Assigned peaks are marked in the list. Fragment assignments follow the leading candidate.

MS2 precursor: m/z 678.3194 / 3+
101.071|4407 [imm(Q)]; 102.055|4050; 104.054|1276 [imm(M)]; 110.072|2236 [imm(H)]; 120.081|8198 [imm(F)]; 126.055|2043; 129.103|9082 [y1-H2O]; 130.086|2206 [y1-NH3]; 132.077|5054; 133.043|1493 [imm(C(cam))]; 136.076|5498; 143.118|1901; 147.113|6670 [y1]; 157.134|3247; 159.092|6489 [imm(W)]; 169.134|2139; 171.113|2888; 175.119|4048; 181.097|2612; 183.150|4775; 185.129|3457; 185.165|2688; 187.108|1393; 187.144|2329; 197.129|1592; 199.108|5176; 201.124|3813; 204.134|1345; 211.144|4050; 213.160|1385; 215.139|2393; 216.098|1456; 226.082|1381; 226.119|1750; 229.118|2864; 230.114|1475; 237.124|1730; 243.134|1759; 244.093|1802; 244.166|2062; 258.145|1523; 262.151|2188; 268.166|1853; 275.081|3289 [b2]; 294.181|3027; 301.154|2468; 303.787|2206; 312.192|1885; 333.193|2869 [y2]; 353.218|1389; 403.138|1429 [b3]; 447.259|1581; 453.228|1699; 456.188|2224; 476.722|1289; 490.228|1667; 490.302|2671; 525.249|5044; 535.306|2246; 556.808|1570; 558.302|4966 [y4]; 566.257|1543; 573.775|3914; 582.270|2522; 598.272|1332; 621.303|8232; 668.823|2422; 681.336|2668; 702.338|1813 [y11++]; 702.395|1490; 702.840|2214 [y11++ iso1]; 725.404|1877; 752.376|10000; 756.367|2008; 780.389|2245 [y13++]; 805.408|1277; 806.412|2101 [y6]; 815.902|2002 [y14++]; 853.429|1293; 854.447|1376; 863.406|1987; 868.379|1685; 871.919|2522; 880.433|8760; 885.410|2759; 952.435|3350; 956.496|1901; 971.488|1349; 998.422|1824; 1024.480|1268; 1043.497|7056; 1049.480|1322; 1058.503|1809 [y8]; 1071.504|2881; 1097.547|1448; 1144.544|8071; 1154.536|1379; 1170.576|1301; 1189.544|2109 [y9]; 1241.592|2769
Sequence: NC(+57.02)QAGVTIMDHTFPQWK (confidence 0.99)
Chemical formula: C89H133N25O26S2
Calculated monoisotopic mass: 2031.9295 Da
Precursor mass error: +3.4 ppm
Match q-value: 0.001
Order not shown by the fragments: N1-C2, G5-V6, T7-I8, D10-H11, T12-F13, P14-Q15

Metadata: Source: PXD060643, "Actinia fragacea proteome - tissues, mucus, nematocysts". The sample was sourced from Actinia fragacea. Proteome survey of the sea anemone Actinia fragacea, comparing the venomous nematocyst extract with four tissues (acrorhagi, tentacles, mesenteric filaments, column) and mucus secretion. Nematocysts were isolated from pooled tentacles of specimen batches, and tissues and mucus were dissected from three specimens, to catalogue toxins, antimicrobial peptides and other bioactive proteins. The proteins underwent trypsin digestion. Acquired on Q Exactive HF with HCD.